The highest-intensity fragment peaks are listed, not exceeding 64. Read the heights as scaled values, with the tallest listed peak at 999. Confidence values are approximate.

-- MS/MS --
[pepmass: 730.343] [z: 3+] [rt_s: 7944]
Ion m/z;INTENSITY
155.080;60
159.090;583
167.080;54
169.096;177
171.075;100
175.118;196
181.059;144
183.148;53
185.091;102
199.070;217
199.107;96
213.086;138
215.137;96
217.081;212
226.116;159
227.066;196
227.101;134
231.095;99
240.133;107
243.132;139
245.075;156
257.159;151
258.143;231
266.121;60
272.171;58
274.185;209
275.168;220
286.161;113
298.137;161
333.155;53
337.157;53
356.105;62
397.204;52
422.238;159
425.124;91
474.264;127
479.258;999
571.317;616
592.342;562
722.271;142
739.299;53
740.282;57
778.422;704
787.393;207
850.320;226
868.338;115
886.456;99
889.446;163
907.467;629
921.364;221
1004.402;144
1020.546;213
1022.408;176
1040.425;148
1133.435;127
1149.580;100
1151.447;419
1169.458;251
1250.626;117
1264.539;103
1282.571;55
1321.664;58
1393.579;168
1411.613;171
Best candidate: EDESAAHQATEIEWLGFQK
Posterior probability: 0.99
Also possible: none close
Molecular formula: C96H141N25O34
Share of listed intensity explained: 69%
Bonds covered: 12 of 18
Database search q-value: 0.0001
From protein: Ermin (Ermn, Q5RJL0)
Position in protein: 142-160
Taxon: Rattus norvegicus
Precursor neutral mass: 2188.007 Da
Order not shown by the fragments: E1-D2, E3-H7, Q18-K19
Ion assignments:
- y2+, 275.17
- y3+, 422.24
- y4+, 479.26
- y4++, 240.13
- y5+, 592.34
- y6+, 778.42
- y7+, 907.47
- y8+, 1020.55
- y9+, 1149.58
- y10+, 1250.63
- y11+, 1321.66
- b2+, 245.08
- b7+, 740.28
- b8+, 868.34
- b10+, 1040.43
- b11+, 1169.46
- y2-H2O+, 257.16
- y2-NH3+, 258.14
- y7-H2O+, 889.45
- b2-H2O+, 227.07
- b3-H2O+, 356.11
- b7-H2O+, 722.27
- b8-H2O+, 850.32
- b9-H2O+, 921.36
- b10-H2O+, 1022.41
- b11-H2O+, 1151.45
- b12-H2O+, 1264.54
- b13-H2O+, 1393.58
- a2+, 217.08
- int(TE-H2O), 213.09
- int(EI-CO), 215.14
- int(TE), 231.10
- int(EI), 243.13
- int(HQ), 266.12
- int(GFQ), 333.16
- int(AHQ), 337.16
- immonium W, 159.09

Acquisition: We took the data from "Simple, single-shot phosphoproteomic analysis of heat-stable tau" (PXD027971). Species in the dataset: Macaca mulatta and Rattus norvegicus. Enzymatic digestion was performed using trypsin. Measured on Q Exactive.